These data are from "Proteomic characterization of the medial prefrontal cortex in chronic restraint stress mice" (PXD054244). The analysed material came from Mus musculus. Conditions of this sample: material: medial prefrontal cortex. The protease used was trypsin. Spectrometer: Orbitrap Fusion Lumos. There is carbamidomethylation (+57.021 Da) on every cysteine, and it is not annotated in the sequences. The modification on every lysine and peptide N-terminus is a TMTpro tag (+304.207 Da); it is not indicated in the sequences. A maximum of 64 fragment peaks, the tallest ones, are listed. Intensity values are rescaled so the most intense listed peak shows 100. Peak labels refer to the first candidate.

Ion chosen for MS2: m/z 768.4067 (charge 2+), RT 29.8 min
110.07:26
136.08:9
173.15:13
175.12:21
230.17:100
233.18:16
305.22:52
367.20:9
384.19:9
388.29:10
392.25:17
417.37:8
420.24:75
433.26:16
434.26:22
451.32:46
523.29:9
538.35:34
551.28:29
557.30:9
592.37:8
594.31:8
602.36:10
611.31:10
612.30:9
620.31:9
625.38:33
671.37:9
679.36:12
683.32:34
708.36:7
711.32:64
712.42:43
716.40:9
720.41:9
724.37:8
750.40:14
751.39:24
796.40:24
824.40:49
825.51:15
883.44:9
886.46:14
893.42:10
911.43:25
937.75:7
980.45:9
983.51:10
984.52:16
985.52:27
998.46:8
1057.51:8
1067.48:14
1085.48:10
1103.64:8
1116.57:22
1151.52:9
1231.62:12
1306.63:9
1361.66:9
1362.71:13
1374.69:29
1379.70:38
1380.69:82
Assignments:
305.22: tag ion
392.25: a1
420.24: b1
451.32: y1
523.29: a2
538.35: y2
551.28: b2
625.38: y3
683.32: a3
711.32: b3
712.42: y4
796.40: a4
824.40: b4
825.51: y5
883.44: a5
893.42: b5-H2O
911.43: b5
980.45: b6-H2O
985.52: y6
998.46: b6
1057.51: a7
1067.48: b7-H2O
1085.48: b7
1116.57: y7
Interpretation: DMCLSSSK
ID confidence: 99%
PTMs: only the fixed ones; Elemental formula: C51[13C]14H112N12[15N]4O21S2; Monoisotopic mass: 1534.7980 Da; Backbone bonds with an ion: 7 of 7; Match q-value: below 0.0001; Protein match: Synaptic vesicle glycoprotein 2B (Sv2b, Q8BG39); Precursor neutral mass: 1534.799 Da; Residues whose order the peaks leave open: none